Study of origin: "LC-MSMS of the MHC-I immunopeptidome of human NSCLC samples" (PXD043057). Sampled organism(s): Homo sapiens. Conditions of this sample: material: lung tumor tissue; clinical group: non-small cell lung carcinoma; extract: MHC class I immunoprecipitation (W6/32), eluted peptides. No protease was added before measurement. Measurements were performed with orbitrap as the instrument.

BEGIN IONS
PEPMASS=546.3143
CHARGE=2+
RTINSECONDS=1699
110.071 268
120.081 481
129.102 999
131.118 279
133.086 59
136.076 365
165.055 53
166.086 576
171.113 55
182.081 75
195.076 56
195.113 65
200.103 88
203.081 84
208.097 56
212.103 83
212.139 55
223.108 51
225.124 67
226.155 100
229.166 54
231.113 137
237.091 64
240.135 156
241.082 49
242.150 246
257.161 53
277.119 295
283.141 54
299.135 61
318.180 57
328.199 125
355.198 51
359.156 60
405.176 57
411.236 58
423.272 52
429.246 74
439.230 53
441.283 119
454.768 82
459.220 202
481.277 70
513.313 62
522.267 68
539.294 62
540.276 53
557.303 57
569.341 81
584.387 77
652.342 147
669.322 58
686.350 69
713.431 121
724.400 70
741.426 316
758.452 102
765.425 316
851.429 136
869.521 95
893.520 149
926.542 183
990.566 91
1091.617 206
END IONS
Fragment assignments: 166.09 y1 +F, 223.11 y2 +G, 513.31 b4, 257.16 b4^2, 741.43 b6 +VE, 869.52 b7 +K, 926.54 b8 +G, 724.40 b6-17, 454.77 b8-18^2, 713.43 a6, 1091.62 precursor, 120.08 Imm-F
Putative peptide: KIRDVEKGF 45% or KLRDVEKGF 45%
The I/L forms fit the peaks equally well.
Measured neutral mass: 1090.614 Da